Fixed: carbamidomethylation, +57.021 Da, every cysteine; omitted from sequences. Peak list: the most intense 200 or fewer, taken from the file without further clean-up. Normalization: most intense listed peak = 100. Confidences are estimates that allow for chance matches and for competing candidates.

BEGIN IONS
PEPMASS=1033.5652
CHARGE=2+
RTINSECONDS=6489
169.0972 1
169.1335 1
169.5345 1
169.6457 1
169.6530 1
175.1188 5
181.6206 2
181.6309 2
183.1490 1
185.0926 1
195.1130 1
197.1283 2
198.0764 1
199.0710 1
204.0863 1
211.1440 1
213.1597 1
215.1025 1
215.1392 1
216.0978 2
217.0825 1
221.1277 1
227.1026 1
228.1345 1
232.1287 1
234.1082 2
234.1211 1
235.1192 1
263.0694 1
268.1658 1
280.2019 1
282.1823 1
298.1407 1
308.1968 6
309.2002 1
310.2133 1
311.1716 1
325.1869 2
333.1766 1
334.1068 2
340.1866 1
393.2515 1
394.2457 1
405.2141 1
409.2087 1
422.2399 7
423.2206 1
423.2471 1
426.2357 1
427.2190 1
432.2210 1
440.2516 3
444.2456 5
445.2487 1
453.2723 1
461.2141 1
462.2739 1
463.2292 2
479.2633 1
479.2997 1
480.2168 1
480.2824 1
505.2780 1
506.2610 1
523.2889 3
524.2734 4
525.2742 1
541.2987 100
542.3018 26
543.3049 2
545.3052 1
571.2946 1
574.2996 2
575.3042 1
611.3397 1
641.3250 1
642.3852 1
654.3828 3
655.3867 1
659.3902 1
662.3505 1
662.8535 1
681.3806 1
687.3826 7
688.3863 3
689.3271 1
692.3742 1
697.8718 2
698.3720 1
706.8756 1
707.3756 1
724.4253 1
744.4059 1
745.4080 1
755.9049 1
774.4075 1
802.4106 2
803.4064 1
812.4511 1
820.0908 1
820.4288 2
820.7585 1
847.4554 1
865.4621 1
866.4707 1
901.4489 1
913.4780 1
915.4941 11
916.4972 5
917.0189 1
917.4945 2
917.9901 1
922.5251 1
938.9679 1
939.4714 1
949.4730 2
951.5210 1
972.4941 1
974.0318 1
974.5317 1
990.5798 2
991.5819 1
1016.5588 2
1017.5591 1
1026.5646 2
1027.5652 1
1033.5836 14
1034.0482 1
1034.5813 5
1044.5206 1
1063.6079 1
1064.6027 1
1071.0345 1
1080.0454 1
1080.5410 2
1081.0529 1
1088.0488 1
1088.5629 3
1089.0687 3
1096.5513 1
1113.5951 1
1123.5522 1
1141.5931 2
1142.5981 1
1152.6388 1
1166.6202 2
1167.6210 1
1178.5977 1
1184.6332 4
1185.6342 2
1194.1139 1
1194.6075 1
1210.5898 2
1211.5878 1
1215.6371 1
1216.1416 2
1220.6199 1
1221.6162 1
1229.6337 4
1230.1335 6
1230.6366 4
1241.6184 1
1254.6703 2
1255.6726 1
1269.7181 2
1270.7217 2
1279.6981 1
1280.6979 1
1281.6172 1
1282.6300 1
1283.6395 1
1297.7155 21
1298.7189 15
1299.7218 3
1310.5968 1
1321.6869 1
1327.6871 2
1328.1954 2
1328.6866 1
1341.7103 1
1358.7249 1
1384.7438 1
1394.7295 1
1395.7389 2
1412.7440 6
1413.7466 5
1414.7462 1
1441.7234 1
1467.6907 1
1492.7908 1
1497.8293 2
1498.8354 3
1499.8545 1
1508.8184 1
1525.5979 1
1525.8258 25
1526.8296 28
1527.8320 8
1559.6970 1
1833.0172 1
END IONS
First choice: LDPHPELLPELSALPPINT
Estimated confidence: near certain
Modified residues: none | Monoisotopic mass: 2065.1096 Da | Intensity explained: 60% | Order taken from the database: L1-H4, P5-E6, P9-E10, P16-I17
Assignments: [(183.1490, "int LP-CO"), (195.1130, "int PP"), (211.1440, "int LP"), (216.0978, "y2-H2O"), (217.0825, "y2-NH3"), (227.1026, "int PE"), (228.1345, "int IN"), (234.1082, "y2"), (235.1192, "int PH"), (282.1823, "int ALP"), (308.1968, "int LPP"), (309.2002, "int LPP M+1"), (325.1869, "int PIN"), (340.1866, "int PEL"), (422.2399, "int PPIN"), (423.2471, "int PPIN M+1"), (426.2357, "y4-H2O"), (427.2190, "y4-NH3"), (444.2456, "y4"), (445.2487, "y4 M+1"), (453.2723, "int PELL"), (461.2141, "int PHPE"), (463.2292, "b4"), (523.2889, "y5-H2O"), (524.2734, "y5-NH3"), (525.2742, "y5-NH3 M+1"), (541.2987, "y5"), (542.3018, "y5 M+1"), (543.3049, "y5 M+2"), (571.2946, "b10^2"), (574.2996, "int PHPEL"), (575.3042, "int PHPEL M+1"), (611.3397, "int PELSAL"), (654.3828, "y6"), (655.3867, "y6 M+1"), (662.3505, "b12-H2O^2"), (662.8535, "b12-H2O^2 M+1"), (687.3826, "int PHPELL"), (688.3863, "int PHPELL M+1"), (689.3271, "b6"), (697.8718, "b13-H2O^2"), (698.3720, "b13-H2O^2 M+1"), (706.8756, "b13^2"), (707.3756, "b13^2 M+1"), (802.4106, "b7"), (812.4511, "y8"), (915.4941, "b8"), (916.4972, "b8 M+1"), (917.0189, "b17^2"), (917.4945, "b8 M+2"), (974.0318, "b18^2"), (974.5317, "b18^2 M+1"), (1113.5951, "a10"), (1141.5931, "b10"), (1142.5981, "b10 M+1"), (1254.6703, "b11"), (1255.6726, "b11 M+1"), (1341.7103, "b12"), (1384.7438, "a13"), (1394.7295, "b13-H2O"), (1395.7389, "b13-H2O M+1"), (1412.7440, "b13"), (1413.7466, "b13 M+1"), (1414.7462, "b13 M+2"), (1497.8293, "a14"), (1498.8354, "a14 M+1"), (1525.8258, "b14"), (1526.8296, "b14 M+1"), (1527.8320, "b14 M+2"), (1833.0172, "b17")]
Further peaks fit a co-eluting peptide: FTLDCTHPVEDGIM(ox)DAANFEQFLQER, charge 3, m/z 1033.80; its peaks: y1 175.1188, y3 432.2210, y4 545.3052, y5 692.3742, y6 820.4288, y7 949.4730, y9 1210.5898, y10 1281.6172, y12 1467.6907

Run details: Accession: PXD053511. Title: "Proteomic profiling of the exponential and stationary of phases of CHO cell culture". Biological source: Cricetulus griseus. Recorded for this sample: strain: CHO-K1GS (non-antibody producing); material: cell pellet; medium: CD FortiCHO with 4 mM L-glutamine; treatment: cycloheximide before harvest; dose: 100 µg/ml for 5 min; time: 96 h (exponential phase). Protease: trypsin. Run on Orbitrap Eclipse, fragmented with HCD.